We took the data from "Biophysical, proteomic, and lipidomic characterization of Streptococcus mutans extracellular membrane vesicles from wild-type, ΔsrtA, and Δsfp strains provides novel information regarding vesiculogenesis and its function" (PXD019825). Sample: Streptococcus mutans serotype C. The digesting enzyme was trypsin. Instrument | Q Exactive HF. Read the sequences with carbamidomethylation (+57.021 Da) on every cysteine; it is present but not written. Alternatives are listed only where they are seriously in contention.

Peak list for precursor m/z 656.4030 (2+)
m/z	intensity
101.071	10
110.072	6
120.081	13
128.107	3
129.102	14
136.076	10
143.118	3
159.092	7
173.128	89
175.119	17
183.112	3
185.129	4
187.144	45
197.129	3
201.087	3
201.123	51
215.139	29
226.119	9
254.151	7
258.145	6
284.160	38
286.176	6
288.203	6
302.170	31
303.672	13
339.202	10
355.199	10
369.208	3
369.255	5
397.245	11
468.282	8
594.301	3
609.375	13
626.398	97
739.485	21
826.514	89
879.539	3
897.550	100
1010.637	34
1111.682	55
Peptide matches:
#1 TVTLASLPQIIR [0.99]
Mods: none
Share of listed intensity explained: 88%
Backbone bonds with an ion: 8 of 11
Measured neutral mass: 1310.791 Da
Identified fragments: y1 at 175.119, y2 at 288.203, y5 at 626.398, y6 at 739.485, y7 at 826.514, y8 at 897.550, y9 at 1010.637, y10 at 1111.682, b2 at 201.123, b3 at 302.170, y5-NH3 at 609.375, y8-H2O at 879.539, b2-H2O at 183.112, b3-H2O at 284.160, b4-H2O at 397.245, b5-H2O at 468.282, a2 at 173.128, internal LA at 185.129, internal TL-CO at 187.144, internal TL-H2O at 197.129, internal TL at 215.139, internal PQ at 226.119, internal TLA at 286.176, internal LPQ at 339.202, Imm-Q at 101.071